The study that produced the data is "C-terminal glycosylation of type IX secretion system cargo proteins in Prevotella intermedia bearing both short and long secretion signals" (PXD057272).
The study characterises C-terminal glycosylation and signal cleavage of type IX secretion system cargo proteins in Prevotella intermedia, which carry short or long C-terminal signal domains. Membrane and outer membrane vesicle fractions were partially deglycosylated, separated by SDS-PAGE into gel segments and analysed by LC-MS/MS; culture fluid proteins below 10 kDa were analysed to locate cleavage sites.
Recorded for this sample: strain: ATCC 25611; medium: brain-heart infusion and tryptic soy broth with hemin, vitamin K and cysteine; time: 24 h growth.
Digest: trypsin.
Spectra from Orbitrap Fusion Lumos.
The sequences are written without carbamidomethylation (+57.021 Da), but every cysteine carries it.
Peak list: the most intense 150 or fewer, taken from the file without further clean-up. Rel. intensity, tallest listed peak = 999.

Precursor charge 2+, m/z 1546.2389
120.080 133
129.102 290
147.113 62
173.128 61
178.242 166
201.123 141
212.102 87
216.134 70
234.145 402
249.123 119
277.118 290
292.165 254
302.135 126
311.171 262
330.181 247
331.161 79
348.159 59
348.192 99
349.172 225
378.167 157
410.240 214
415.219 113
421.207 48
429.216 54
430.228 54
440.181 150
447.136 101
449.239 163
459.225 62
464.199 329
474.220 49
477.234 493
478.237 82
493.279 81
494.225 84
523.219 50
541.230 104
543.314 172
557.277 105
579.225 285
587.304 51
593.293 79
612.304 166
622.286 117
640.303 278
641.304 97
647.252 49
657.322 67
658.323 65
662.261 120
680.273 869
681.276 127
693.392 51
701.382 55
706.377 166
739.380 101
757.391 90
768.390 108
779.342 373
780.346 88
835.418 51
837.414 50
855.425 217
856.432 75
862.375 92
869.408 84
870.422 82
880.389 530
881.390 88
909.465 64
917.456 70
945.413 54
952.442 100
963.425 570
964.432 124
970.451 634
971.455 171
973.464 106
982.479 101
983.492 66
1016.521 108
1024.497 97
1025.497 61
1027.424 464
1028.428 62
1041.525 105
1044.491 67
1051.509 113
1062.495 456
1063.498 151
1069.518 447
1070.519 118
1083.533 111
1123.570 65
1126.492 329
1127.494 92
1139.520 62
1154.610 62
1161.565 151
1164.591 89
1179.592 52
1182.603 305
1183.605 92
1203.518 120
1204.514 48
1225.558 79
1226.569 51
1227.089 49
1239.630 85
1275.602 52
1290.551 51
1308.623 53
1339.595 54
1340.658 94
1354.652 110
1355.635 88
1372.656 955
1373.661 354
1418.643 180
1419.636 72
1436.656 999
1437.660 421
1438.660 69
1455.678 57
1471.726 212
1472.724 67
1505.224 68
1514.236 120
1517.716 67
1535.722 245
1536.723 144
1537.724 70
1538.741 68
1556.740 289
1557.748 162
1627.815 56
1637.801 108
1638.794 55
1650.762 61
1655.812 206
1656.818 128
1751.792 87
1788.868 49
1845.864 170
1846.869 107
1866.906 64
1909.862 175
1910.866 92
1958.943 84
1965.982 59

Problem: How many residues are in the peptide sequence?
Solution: Number of residues: 28.

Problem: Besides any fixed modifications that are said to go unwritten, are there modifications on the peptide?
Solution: Yes, it is modified: oxidation on M20.

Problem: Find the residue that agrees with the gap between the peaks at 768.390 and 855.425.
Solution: The gap equals 87.035 and corresponds to serine (S), which has a residue mass of 87.032.

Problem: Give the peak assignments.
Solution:
ion	m/z
y1	147.11
y2	234.15
y3	349.17
y4	464.20
y5	579.23
y6	680.27
y7	779.34
y8	880.39
y9	1027.42
y10	1126.49
y11	1225.56
y12	1339.60
y13	1436.66
y14	1535.72
y15	1650.76
y16	1751.79
y18	1909.86
y25^2+	1372.66
b2	201.12
b3	348.19
b4	477.23
b5	640.30
b6	768.39
b7	855.43
b8	970.45
b9	1069.52
b10	1182.60
b11	1239.63
b14	1556.74
b15	1655.81
b17	1866.91
b18	1965.98
y1-H2O	129.10
y2-H2O	216.13
y3-H2O	331.16
y6-H2O	662.26
y8-H2O	862.38
y9-CH4SO	963.43
y10-CH4SO	1062.50
y11-CH4SO	1161.57
y12-CH4SO	1275.60
y13-H2O	1418.64
y14-CH4SO	1471.73
y14-H2O	1517.72
y18-CH4SO	1845.86
y19-CH4SO	1958.94
b3-H2O	330.18
b4-H2O	459.23
b5-H2O	622.29
b7-H2O	837.41
b8-H2O	952.44
b9-H2O	1051.51
b10-H2O	1164.59
b15-H2O	1637.80
a2	173.13
a4	449.24
a5	612.30
a9	1041.53
a10	1154.61
a15	1627.82
p-CH4SO^2+	1514.24
internal-PN	212.10
internal-TF	249.12
internal-FE	277.12
internal-YK	292.17
internal-SDV	302.14
internal-VPN	311.17
internal-VM[+15.9949]T	348.16
internal-TFE	378.17
internal-VPNV	410.24
internal-SDVL	415.22
internal-EYK	421.21
internal-KSDV	430.23
internal-FEY	440.18
internal-TDDD	447.14
internal-YKSD	494.23
internal-TFEY	541.23
internal-PNVVM[+15.9949]	557.28
internal-PNVVM[+15.9949]T	658.32
immonium F	120.08
b4 13C	478.24
b5 13C	641.30
y6 13C	681.28
y7 13C	780.35
b7 13C	856.43
y8 13C	881.39
y9-CH4SO 13C	964.43
b8 13C	971.46
y9 13C	1028.43
y10-CH4SO 13C	1063.50
b9 13C	1070.52
y10 13C	1127.49
b10 13C	1183.61
y11 13C	1226.57
y13-H2O 13C	1419.64
y13 13C	1437.66
y13 13C2	1438.66
y14-CH4SO 13C	1472.72
y14 13C	1536.72
y14 13C2	1537.72
b14 13C	1557.75
b15-H2O 13C	1638.79
b15 13C	1656.82
y18-CH4SO 13C	1846.87
y18 13C	1910.87

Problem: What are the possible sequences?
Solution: VTFEYKSDVLGTTDVPNVVM[+15.9949]TVTDDDSK - 0.99

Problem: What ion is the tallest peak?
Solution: m/z 1436.656 = y13; the last 13 residues (PNVVMTVTDDDSK), charge 1+.

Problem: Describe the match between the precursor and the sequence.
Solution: The deviation from the calculated m/z of 1546.2368 is +1.3 ppm.